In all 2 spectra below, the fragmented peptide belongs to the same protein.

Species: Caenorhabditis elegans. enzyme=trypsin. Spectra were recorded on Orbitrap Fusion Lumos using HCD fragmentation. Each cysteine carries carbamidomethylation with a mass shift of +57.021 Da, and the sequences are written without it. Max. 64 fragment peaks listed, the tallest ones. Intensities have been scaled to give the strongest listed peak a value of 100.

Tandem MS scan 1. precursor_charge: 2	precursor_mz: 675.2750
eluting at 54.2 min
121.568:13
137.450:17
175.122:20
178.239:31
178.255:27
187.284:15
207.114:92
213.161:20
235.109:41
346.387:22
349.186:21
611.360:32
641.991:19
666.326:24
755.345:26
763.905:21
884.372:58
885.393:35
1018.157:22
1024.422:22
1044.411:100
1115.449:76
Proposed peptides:
#1 SFACENYESSR (99%)
What each peak is: y8 1044.411, a2 207.114, y9 1115.449, y7 884.372, b2 235.109, y6 755.345, y3 349.186, y1 175.122

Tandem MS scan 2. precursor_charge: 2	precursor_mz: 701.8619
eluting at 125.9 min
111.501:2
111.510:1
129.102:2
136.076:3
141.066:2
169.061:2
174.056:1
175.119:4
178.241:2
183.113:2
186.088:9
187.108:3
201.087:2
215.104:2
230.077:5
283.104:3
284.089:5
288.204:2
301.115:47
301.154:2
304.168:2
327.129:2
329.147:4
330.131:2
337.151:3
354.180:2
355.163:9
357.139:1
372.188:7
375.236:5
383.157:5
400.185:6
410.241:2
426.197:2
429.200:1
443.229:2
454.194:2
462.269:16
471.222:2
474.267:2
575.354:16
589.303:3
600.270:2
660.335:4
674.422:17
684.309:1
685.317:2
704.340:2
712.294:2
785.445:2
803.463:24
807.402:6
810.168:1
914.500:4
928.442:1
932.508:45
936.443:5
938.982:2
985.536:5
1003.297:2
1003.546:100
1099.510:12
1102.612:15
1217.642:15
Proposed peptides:
#1 ANDVAEEVLSSIR (99%)
What each peak is: y9 1003.546, b3 301.115, y8 932.508, y7 803.463, y6 674.422, y5 575.354, y4 462.269, y11 1217.642, y10 1102.612, b2 186.088, a4 372.188, b4 400.185, b3-NH3 284.089, internal ND 230.077, y3 375.236, y9-H2O 985.536, b4-NH3 383.157, y1 175.119, internal NDV 329.147, y8-H2O 914.500, internal DV-CO 187.108, b3-H2O 283.104, y2 288.204, b2-NH3 169.061, b5 471.222, internal AE 201.087, internal DV 215.104, b6 600.270, internal AEE 330.131, a5 443.229, b5-NH3 454.194, internal VAEE 429.200

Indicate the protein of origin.
ABC-type antigen peptide transporter (haf-9, O44897).

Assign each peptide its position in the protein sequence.
ANDVAEEVLSSIR (382-394), SFACENYESSR (398-408).

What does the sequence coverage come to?
They cover 24 of 815 residues (3%).